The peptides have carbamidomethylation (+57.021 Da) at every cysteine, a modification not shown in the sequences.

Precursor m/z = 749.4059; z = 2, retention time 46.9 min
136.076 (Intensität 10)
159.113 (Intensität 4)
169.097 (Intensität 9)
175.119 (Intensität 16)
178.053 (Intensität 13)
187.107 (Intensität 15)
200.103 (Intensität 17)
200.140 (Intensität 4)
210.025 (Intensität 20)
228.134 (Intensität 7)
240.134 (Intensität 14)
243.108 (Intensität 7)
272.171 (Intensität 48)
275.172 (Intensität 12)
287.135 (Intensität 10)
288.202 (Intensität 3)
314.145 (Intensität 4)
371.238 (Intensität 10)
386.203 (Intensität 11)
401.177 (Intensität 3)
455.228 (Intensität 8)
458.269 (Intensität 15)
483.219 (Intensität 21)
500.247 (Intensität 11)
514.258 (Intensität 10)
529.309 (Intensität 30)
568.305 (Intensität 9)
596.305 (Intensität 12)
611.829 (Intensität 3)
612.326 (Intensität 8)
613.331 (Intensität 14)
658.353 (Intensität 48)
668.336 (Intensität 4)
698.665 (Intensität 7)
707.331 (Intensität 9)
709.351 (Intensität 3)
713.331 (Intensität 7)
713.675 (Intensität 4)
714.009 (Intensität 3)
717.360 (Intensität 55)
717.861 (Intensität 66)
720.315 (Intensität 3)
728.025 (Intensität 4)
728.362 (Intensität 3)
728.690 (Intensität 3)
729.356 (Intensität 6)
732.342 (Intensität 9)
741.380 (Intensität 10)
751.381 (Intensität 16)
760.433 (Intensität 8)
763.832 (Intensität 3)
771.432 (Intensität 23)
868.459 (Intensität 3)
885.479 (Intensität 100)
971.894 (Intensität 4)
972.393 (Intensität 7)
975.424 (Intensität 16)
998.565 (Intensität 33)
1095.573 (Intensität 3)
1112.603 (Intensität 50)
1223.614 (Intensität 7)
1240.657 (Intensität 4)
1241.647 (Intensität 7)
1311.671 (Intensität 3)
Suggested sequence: VSAQNINIEASVPR
Estimated confidence: secure
Close rivals: none close
Chemical formula: C63H108N20O22
Calculated mass: 1496.7947 Da
Explained intensity: 61%
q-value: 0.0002
From protein: Phycobilisome rod-core linker polypeptide CpcG (cpcG, P73093)
Organism: Synechocystis sp.
Identified fragments:
175.119	y1
272.171	y2
371.238	y3
458.269	y4
529.309	y5
658.353	y6
771.432	y7
885.479	y8
998.565	y9
1112.603	y10
1240.657	y11
187.107	b2
386.203	b4
500.247	b5
613.331	b6
868.459	y8-NH3
1095.573	y10-NH3
611.829	y11-H2O 2+
612.326	y11-NH3 2+
169.097	b2-H2O
240.134	b3-H2O
483.219	b5-NH3
596.305	b6-NH3
159.113	a2
200.103	AQ internal
200.140	NI-CO internal
228.134	NI internal
243.108	QN internal
287.135	SAQ internal
314.145	AQN internal
401.177	SAQN internal

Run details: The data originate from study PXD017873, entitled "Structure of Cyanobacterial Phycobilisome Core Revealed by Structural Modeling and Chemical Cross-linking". Sample origin: Synechocystis sp. PCC 6803 substr. GT-S. Experimental condition: treatment: BS3 chemical cross-linking. Proteolytic enzyme: trypsin. Instrument used: Q Exactive HF.